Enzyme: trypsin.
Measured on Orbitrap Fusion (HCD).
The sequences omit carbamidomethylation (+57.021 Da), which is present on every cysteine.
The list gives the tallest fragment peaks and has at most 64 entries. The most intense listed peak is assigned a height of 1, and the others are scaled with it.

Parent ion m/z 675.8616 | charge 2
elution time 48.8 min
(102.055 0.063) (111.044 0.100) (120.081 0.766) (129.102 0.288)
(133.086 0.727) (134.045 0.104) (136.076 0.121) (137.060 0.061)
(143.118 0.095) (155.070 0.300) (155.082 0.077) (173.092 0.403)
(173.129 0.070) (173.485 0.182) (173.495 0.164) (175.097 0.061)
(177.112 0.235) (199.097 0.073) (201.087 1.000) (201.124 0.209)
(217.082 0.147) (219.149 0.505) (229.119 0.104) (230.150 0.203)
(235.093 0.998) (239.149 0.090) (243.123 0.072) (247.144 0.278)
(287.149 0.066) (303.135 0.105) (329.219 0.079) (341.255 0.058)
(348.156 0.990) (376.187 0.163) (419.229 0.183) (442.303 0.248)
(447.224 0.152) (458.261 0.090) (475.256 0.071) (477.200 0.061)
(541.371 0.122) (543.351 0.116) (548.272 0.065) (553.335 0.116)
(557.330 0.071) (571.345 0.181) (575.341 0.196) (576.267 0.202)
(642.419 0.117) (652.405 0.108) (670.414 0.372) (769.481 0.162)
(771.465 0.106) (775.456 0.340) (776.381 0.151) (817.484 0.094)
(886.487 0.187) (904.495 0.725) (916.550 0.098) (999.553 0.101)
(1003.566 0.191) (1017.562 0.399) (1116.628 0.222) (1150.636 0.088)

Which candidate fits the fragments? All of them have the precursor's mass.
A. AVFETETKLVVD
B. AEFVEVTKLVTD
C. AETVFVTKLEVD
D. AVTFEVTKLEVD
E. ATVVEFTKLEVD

AEFVEVTKLVTD, choice B. Count of matched b and y ions: 4 for A, 13 for B, 4 for C, 3 for D and 2 for E.

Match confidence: 99%
Interpreted peaks: 201.087 b(2); 235.093 y(2); 348.156 b(3); 120.081 imm F; 219.149 internal FV-CO; 173.092 a(2); 1017.562 b(9); 775.456 y(7); 247.144 internal FV; 442.303 internal VTKL; 1116.628 b(10); 201.124 internal VT; 230.150 internal TK; 576.267 b(5); 575.341 y(5); 1003.566 y(9); 886.487 y(8)-H2O; 419.229 a(4); 376.187 internal EFV; 447.224 b(4); 776.381 b(7); 217.082 y(2)-H2O; 229.119 internal VE; 134.045 y(1); 999.553 b(9)-H2O; 458.261 internal EVTK; 1150.636 y(10); 329.219 internal VTK; 475.256 internal FVEV; 557.330 y(5)-H2O; 173.129 internal VT-CO; 548.272 a(5); 102.055 imm E; 341.255 internal KLV